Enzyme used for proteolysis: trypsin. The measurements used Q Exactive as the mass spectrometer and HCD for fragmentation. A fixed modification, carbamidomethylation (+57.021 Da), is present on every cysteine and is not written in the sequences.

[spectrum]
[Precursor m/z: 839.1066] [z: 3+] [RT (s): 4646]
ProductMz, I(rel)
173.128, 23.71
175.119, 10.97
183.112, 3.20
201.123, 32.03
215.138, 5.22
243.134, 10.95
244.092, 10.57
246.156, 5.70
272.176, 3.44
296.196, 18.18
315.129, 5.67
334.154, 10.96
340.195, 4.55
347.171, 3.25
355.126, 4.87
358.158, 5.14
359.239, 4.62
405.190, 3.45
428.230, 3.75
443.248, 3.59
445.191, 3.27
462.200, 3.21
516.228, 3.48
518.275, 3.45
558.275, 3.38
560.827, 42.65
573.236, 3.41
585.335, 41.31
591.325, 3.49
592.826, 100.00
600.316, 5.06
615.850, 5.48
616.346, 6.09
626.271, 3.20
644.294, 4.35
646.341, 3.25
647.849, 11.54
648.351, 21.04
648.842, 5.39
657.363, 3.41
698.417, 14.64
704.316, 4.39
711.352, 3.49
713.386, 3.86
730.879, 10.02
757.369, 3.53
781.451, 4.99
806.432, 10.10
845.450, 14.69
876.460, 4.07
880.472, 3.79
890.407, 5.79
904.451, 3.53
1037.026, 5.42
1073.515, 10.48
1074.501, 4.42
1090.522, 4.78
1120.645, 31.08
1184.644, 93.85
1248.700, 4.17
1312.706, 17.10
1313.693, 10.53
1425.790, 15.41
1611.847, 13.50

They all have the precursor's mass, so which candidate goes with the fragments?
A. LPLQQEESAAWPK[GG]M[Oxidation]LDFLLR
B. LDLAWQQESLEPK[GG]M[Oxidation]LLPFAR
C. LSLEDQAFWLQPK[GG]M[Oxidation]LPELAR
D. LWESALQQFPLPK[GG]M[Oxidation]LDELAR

The answer is C. Matched b and y ion counts: 1 for A, 2 for B, 20 for C and 4 for D.

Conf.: 99%
Labelled peaks: 592.83 y_9^2 | 1184.64 y_9 | 560.83 y_9-CH4SO^2 | 585.34 y_5 | 201.12 b_2 | 1120.65 y_9-CH4SO | 173.13 a_2 | 296.20 b_3-H2O | 1312.71 y_10 | 1425.79 y_11 | 845.45 y_7 | 698.42 y_6 | 1611.85 y_12 | 647.85 y_10-H2O^2 | 175.12 y_1 | 334.15 internal FW | 243.13 internal LE | 244.09 internal DQ | 806.43 y_12^2 | 246.16 y_2 | 315.13 internal DQA | 1037.03 y_16^2 | 215.14 internal LE-CO | 358.16 internal LED | 600.32 internal PK[GG]M[Oxidation]L | 781.45 y_7-CH4SO | 1090.52 b_9 | 359.24 y_3 | 340.20 internal PK[GG] | 1248.70 y_10-CH4SO | 713.39 y_11^2 | 428.23 internal WLQ | 443.25 b_4 | 757.37 b_7 | 904.45 b_8 | 518.28 internal AFWL | 405.19 internal AFW | 558.28 b_5 | 445.19 internal SLED | 347.17 internal QAF | 462.20 internal DQAF | 183.11 b_2-H2O